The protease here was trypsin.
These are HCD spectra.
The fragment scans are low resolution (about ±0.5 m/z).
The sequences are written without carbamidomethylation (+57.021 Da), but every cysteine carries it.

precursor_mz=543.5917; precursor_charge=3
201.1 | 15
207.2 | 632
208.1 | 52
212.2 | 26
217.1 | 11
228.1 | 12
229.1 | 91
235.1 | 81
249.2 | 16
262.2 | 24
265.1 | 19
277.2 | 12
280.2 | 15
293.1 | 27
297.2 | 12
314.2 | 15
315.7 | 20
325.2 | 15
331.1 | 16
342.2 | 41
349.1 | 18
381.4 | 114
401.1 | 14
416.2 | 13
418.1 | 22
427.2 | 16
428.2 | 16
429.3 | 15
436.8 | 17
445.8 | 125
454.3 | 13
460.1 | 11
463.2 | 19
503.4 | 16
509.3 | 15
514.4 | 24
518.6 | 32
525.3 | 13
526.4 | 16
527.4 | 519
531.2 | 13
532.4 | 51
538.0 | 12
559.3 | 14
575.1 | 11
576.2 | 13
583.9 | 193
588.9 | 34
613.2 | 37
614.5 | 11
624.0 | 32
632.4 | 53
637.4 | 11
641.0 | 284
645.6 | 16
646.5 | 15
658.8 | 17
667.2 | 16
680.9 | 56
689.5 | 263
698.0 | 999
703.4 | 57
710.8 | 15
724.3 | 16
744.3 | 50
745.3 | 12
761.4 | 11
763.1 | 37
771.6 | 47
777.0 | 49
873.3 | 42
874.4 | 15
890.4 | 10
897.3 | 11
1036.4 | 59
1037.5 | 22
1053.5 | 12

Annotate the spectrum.
y5++ = 315.7, y6++ = 381.4, y7++ = 445.8, y8++ = 527.4, y11++ = 698.0, y12++ = 771.6, b2 = 235.1, a2 = 207.2, y9++ or b10-H2O++ = 583.9, y10++ or b11-H2O++ = 641.0

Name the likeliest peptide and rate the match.
SFNNIYEMANNRR
Assignment confidence: 99%

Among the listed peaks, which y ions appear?
y5, y6, y7, y8, y11 and y12.

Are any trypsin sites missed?
The missed-cleavage count is 1, with no cut after R12.

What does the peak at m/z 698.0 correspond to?
The ion y11++ accounts for m/z 698.0: the last 11 residues (NNIYEMANNRR), charge 2+.

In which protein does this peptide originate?
Cryptic catabolic NAD-specific glutamate dehydrogenase GudB (gudB, P50735), residues 390 to 402.